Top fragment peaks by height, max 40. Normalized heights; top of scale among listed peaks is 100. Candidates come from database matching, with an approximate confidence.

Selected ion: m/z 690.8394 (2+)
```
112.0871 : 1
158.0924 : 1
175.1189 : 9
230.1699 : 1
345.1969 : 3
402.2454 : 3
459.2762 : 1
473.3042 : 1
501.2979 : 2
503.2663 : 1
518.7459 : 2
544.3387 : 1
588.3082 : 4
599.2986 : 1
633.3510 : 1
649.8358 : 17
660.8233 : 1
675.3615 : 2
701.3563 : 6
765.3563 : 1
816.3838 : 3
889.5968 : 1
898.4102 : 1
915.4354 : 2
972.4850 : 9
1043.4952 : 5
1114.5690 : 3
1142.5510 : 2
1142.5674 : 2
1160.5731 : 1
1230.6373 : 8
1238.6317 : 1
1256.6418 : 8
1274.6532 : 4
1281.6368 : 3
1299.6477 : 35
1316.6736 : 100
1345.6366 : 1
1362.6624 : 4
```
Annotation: y1 175.1189; y3 402.2454; y6 765.3563; y8++ 518.7459; b1 345.1969; b2 501.2979; y1-NH3 158.0924; y6-CH4SO 701.3563; y7-CH4SO 816.3838; y8-CH4SO 972.4850; b3-NH3 599.2986; b6-CH4SO 915.4354; b7-CH4SO 1043.4952; b8-CH4SO 1142.5674; a2 473.3042; Imm-R-NH3 112.0871; whole tag 230.1699
Assignment: (+229.16)-DRDSM(+15.99)EQVR (90%)
PTMs: a TMT 6/10/11-plex tag on the N-terminus and oxidation on M5; Formula: C51[13C]4H94N17[15N]O21S; Calculated mass: 1379.6666 Da; Error: -1.7 ppm; Backbone bonds with an ion: 5 of 8; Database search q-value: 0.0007; Species: Staphylococcus aureus; Measured neutral mass: 1379.664 Da; Order not shown by the fragments: S4-E6, Q7-V8

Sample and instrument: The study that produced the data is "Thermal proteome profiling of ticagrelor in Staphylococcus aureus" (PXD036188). Derived from Staphylococcus aureus. Cells or lysate treated with ticagrelor doses, heated across a temperature range; soluble protein collected, processed by modified SP3, trypsin-digested, TMT-labelled, analysed by shotgun LC-MS/MS on a Q Exactive Orbitrap. Sample conditions: tmt mix: ticagrelor doses and temperatures (2D thermal proteome profiling). Protein digestion was performed with trypsin. The spectra were recorded on Q Exactive.